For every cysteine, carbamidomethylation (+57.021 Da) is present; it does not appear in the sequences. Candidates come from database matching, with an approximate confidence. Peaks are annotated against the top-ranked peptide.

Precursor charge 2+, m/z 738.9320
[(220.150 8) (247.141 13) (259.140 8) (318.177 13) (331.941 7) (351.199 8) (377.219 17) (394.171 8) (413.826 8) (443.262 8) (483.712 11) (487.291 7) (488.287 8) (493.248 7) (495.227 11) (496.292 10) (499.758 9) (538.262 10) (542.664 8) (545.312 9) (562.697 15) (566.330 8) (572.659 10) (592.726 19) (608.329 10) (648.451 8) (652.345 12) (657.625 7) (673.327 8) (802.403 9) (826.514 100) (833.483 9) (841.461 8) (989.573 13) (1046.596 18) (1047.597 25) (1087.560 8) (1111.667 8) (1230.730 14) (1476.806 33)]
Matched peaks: 826.514 y_8, 989.573 y_9 +Y, 1046.596 y_10 +G, 1230.730 y_12 +AL, 247.141 b_2 +FV, 318.177 b_3 +A, 488.287 b_5 +LG, 487.291 internal YPIL
Candidate: FVALGYPILLGASR [fairly high]
Modified residues: none
Theoretical neutral mass: 1475.8500 Da
Protein match: Dihydropteroate synthase (CCNA_03332, A0A0H3CCU6)
Residues: 200-213
Residues whose order the peaks leave open: F1-V2, P7-R14

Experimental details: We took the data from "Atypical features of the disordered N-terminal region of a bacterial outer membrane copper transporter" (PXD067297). Sample organism: Caulobacter vibrioides NA1000. Sample details: strain: NA1000; medium: PYE. Proteins were proteolysed with trypsin. The peptides were measured on timsTOF Pro.